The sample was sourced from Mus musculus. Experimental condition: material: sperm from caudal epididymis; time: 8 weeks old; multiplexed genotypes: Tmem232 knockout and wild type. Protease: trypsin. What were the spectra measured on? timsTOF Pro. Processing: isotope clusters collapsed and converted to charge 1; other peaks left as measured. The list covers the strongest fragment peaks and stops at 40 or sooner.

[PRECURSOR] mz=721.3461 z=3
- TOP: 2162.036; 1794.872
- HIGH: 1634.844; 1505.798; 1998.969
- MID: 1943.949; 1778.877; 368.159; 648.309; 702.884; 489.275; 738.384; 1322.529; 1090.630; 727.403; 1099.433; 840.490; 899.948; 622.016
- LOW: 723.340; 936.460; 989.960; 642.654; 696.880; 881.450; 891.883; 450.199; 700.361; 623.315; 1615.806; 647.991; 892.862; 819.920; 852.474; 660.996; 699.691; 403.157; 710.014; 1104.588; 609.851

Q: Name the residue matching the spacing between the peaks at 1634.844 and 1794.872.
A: A difference of 160.028 is observed; it matches cysteine (C) with carbamidomethylation, residue mass 160.031.

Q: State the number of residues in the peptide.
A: Number of residues: 18.

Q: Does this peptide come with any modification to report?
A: Yes, namely carbamidomethylation on C4.

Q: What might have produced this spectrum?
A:
1. YGFC[Carbamidomethyl]ETADQLHILNEVPR, 99%

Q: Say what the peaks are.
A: 2162.036 prec, 1794.872 y15, 1634.844 y14, 1505.798 y13, 1998.969 y17, 368.159 b3, 702.884 y12^2+, 489.275 y8^2+, 1322.529 b11, 1090.630 y9, 727.403 y6, 840.490 y7, 609.851 y10^2+